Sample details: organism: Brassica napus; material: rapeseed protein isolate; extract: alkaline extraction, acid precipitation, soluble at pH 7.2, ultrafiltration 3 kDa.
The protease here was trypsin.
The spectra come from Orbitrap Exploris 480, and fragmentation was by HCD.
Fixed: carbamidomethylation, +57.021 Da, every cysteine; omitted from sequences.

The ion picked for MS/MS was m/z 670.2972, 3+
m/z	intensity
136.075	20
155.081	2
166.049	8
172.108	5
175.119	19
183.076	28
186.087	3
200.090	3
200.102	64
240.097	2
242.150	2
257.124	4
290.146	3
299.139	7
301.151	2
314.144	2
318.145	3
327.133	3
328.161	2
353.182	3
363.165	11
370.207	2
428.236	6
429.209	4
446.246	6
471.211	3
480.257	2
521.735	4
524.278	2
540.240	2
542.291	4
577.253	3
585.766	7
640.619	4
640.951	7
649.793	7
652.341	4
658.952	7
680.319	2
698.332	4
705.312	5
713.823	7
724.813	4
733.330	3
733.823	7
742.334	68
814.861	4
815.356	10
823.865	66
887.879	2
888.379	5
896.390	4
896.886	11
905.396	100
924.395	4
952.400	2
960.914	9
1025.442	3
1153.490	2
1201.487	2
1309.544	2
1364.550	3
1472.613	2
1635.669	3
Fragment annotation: 136.08 -> immonium Y, 172.11 -> a2, 175.12 -> y1, 183.08 -> b2-NH3, 186.09 -> internal GQ, 200.10 -> b2, 257.12 -> internal QQ, 290.15 -> y2, 299.14 -> internal YY-CO, 314.14 -> internal GQQ, 327.13 -> internal YY, 363.17 -> b3, 428.24 -> y3-H2O, 446.25 -> y3, 471.21 -> y8++, 521.74 -> y9++, 577.25 -> y10-NH3++, 585.77 -> y10++, 649.79 -> y11++, 680.32 -> y5-H2O, 698.33 -> y5, 705.31 -> y12-NH3++, 713.82 -> y12++, 724.81 -> b13++, 733.33 -> y13-H2O++, 733.82 -> y13-NH3++, 742.33 -> y13++, 814.86 -> y14-H2O++, 815.36 -> y14-NH3++, 823.87 -> y14++, 896.39 -> y15-H2O++, 896.89 -> y15-NH3++, 905.40 -> y15++, 924.40 -> y8-NH3, 960.91 -> y16-NH3++, 1025.44 -> y9-NH3, 1153.49 -> y10-NH3
Ranked matches:
  AQYYGQQQTGGEHDRDR 99%
Modifications: none
Molecular formula: C82H121N29O31
Calculated mass: 2007.8783 Da
Mass error: -4.3 ppm
Share of listed intensity explained: 86%
Bonds covered: 13 of 16
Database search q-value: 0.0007
Residues the ladder does not order: A1-Q2, G10-E12